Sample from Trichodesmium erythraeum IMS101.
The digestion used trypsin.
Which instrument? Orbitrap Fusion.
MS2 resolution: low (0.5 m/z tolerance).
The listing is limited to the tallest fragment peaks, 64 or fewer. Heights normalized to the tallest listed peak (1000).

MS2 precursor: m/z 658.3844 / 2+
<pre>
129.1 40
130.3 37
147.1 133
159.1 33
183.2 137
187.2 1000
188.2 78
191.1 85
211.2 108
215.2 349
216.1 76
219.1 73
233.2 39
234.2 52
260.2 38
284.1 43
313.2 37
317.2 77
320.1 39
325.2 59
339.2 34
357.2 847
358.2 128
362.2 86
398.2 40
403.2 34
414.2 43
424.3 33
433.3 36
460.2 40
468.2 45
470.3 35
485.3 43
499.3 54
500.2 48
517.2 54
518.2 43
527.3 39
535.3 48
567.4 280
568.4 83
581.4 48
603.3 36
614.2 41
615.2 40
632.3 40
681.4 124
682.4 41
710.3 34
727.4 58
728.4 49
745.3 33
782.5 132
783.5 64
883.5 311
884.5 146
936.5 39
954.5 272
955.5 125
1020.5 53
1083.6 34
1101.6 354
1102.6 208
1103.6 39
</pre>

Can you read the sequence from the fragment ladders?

The precursor m/z of 658.3844 at charge 2+ translates to a neutral mass of 1314.754 Da.

y series, read from the C-terminus, beginning at water plus a proton (19.018):
y1 147.1: +128.1 = K/Q
y2 260.2: +113.1 = L/I
y3 357.2: +97.0 = P
y4 470.3: +113.1 = L/I
y5 567.4: +97.1 = P
y6 681.4: +114.0 = N
y7 782.5: +101.1 = T
y8 883.5: +101.0 = T
y9 954.5: +71.0 = A
y10 1101.6: +147.1 = F
MH+ exceeds the last y ion by 214.2, corresponding to a gap that could be D + V, or L/I + T

b ions read from the N-terminal end; the starting point is a proton (1.007):
b2 215.2: +214.2 = a gap that could be D + V, or L/I + T
b3 362.2: +147.0 = F
b4 433.3: +71.1 = A

The steps fix (214.2 Da)FATTNPLPL(K/Q), where a mass stands for residues that they leave open. Leu and Ile weigh the same, so both are written L.

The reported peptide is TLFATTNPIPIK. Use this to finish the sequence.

- TL: calculated 214.132, observed 214.2
Its calculated mass is 1314.755 Da, and the precursor gives 1314.754.

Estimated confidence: 0.99
Annotation: y1-H2O+ at 129.1, y1+ at 147.1, a2+ at 187.2, b2+ at 215.2, y2+ at 260.2, y3-H2O+ at 339.2, y3+ at 357.2, y3+ 13C at 358.2, b3+ at 362.2, b4+ at 433.3, y4+ at 470.3, y5+ at 567.4, y5+ 13C at 568.4, y6+ at 681.4, y6+ 13C at 682.4, y7+ at 782.5, y7+ 13C at 783.5, y8+ at 883.5, y8+ 13C at 884.5, y9-H2O+ at 936.5, y9+ at 954.5, y9+ 13C at 955.5, y10-H2O+ at 1083.6, y10+ at 1101.6, y10+ 13C at 1102.6